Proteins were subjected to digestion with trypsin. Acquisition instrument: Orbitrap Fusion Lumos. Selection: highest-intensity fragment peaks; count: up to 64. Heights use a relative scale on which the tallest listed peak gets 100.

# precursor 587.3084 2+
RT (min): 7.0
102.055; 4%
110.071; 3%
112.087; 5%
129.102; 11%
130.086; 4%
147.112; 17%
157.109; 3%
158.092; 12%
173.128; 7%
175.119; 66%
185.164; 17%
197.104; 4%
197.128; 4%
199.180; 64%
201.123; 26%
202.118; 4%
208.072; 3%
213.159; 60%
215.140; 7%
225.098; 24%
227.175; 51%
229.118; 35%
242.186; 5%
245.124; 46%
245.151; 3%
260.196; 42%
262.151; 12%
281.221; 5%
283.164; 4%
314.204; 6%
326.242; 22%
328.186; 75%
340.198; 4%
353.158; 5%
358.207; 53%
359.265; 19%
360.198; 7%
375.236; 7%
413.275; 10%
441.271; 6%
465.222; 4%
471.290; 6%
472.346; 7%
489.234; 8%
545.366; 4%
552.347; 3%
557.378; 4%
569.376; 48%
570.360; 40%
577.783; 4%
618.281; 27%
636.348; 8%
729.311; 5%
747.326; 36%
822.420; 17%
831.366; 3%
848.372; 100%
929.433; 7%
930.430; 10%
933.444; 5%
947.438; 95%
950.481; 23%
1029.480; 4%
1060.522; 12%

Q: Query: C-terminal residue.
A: R (arginine).

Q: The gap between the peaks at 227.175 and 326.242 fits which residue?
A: Gap of 99.067 observed, consistent with residue mass 99.068 for valine (V).

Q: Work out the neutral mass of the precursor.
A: (m/z − 1.00728) × 2 = 1172.602 Da.

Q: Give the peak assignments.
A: 175.12 y1 +R, 360.20 y3 +AN, 618.28 y5 +EE, 747.33 y6 +E, 848.37 y7 +T, 947.44 y8 +V, 1060.52 y9 +L, 227.18 b2 +LL, 326.24 b3 +V, 157.11 y1-H2O, 158.09 y1-NH3, 729.31 y6-H2O, 929.43 y8-H2O, 465.22 y8-H2O++, 199.18 a2, 173.13 VT-CO internal, 185.16 LV-CO internal, 201.12 VT internal, 213.16 LV internal, 314.20 LVT internal, 102.06 immonium E, 112.09 immonium R-NH3

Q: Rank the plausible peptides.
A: LLVTEEEANR (prob. 99%)

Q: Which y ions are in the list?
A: y1, y3, y5, y6, y7, y8 and y9.

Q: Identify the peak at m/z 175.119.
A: The ion at m/z 175.119 is y1, corresponding to the last residue (R), charge 1+.

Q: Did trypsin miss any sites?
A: No, none.

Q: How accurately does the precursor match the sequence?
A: Calculated m/z: 587.3091; error: -1.3 ppm.